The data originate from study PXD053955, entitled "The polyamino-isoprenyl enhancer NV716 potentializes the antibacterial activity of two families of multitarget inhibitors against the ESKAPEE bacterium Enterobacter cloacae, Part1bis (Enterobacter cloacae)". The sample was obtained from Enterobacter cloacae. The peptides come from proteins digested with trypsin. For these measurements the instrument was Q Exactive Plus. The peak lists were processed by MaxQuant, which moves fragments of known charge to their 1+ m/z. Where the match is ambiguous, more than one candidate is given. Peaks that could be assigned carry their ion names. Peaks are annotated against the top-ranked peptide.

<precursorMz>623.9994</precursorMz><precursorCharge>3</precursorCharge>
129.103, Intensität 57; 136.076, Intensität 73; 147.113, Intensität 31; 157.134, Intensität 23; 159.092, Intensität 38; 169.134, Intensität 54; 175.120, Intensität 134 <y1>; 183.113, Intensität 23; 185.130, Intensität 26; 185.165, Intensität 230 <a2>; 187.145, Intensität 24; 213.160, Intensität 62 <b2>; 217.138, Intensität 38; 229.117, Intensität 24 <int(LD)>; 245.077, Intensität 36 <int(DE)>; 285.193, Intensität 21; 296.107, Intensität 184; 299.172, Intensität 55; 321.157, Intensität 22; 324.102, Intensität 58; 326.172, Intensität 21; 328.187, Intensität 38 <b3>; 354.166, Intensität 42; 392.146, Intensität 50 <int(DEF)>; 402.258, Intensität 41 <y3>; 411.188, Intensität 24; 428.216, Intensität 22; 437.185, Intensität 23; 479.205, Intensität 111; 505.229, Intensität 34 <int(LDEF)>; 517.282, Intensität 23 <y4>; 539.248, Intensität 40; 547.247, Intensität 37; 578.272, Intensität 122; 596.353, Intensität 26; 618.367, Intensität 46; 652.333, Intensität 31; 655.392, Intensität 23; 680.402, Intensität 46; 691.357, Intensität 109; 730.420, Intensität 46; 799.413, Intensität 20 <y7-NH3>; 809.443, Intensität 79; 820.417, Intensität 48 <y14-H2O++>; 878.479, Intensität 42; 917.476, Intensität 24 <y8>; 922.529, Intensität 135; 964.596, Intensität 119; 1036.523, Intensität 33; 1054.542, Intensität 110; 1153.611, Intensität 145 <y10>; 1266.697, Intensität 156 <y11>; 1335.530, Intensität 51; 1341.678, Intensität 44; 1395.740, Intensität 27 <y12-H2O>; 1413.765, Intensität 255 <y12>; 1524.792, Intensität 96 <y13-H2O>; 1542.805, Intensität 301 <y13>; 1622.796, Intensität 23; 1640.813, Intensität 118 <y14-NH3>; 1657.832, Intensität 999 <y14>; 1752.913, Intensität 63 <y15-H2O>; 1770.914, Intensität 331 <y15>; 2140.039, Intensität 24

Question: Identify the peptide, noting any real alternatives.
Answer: VLDEFIVHTLGEDARR
Match probability: 99%